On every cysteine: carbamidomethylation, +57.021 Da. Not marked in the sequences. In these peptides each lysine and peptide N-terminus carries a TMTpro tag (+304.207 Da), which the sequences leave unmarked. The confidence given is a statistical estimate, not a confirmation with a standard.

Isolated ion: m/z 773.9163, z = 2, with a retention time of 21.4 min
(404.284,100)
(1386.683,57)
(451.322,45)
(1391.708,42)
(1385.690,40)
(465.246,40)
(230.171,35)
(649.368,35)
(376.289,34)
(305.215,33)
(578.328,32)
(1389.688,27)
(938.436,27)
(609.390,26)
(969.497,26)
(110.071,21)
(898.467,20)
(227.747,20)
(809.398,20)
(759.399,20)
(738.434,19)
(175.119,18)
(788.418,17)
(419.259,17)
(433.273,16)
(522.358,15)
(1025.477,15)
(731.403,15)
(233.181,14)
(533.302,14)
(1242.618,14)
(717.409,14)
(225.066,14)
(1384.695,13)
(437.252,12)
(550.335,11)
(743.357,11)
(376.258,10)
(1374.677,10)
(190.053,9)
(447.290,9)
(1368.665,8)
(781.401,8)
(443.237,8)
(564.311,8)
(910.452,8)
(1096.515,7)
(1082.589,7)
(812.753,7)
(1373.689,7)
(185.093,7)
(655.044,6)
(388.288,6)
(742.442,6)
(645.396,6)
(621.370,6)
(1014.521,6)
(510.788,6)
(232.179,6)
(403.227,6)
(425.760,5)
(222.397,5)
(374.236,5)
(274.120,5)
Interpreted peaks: 451.322 y1, 465.246 b1, 649.368 b3, 305.215 intact tag, 578.328 b2, 938.436 b5, 609.390 y3, 969.497 y6, 898.467 y5, 809.398 b4, 738.434 y4, 522.358 y2, 1025.477 b6, 437.252 a1, 550.335 a2, 781.401 a4, 910.452 a5, 1096.515 b7, 1082.589 y7, 621.370 a3
Peptide call: CLACESAK 99%
Modified residues: only the fixed ones
Formula: C52[13C]14H113N13[15N]4O20S2
Backbone bonds with an ion: 7 of 7
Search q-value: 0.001
Protein: Nuclear pore complex protein Nup153 (NUP153, P49790)
Neutral mass: 1545.818 Da
Order taken from the database: none

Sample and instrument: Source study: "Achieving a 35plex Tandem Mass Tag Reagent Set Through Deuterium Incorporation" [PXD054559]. The sample was obtained from Homo sapiens. The sample: material: cells. The digest was prepared with trypsin. Ion dissociation was performed by HCD.